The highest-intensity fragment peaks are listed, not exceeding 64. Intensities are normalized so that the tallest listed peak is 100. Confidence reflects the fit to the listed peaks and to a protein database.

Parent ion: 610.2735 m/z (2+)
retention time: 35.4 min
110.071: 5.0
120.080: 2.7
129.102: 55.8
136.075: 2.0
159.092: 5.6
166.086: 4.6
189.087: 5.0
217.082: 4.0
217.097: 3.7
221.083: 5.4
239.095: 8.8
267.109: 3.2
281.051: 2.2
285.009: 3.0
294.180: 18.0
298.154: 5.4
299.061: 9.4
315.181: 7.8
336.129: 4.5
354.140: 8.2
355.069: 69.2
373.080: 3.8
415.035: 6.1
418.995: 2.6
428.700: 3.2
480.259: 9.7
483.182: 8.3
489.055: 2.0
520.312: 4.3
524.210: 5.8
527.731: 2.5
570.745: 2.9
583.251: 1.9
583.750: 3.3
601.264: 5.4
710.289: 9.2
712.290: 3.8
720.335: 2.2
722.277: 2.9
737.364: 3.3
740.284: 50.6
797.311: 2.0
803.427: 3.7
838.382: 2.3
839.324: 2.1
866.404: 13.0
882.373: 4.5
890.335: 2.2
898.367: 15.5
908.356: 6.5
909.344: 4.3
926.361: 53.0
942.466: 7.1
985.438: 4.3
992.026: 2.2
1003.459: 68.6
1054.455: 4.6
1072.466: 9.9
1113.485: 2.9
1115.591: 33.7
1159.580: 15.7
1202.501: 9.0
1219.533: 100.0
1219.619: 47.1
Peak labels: y1 +F = 166.086, y2 +K = 294.180, y3 +W = 480.259, y5 +QE = 737.364, y6 +E = 866.404, y7 +H = 1003.459, b2 +SE = 217.082, b3 +H = 354.140, b4 +E = 483.182, b6 +QE = 740.284, b7 +W = 926.361, b8 +K = 1054.455, b8++ = 527.731, y5-NH3 = 720.335, b3-H2O = 336.129, b6-H2O = 722.277, b7-H2O = 908.356, a2 = 189.087, a6 = 712.290, a7 = 898.367, p-H2O++ = 601.264, p = 1219.533, EHEQ internal = 524.210, imm H = 110.071, imm F = 120.080, imm W = 159.092
Putative peptide: SEHEQEWKF
Match confidence: 0.99
Mods: none
Chemical formula: C55H74N14O18
Calculated mass: 1218.5306 Da
Precursor error: +1.6 ppm
Bond coverage: 6 of 8
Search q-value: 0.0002
Taxon: Homo sapiens

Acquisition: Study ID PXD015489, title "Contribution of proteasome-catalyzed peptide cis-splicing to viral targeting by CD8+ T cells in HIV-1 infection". Sample: Homo sapiens. Recorded for this sample: strain: C8166; material: T cell line cells; treatment: HIV-1 IIIB infection; extract: HLA class I-bound peptides (W6/32 immunoprecipitation). The samples were not digested with a protease. Mass spectrometer used: Orbitrap Fusion Lumos.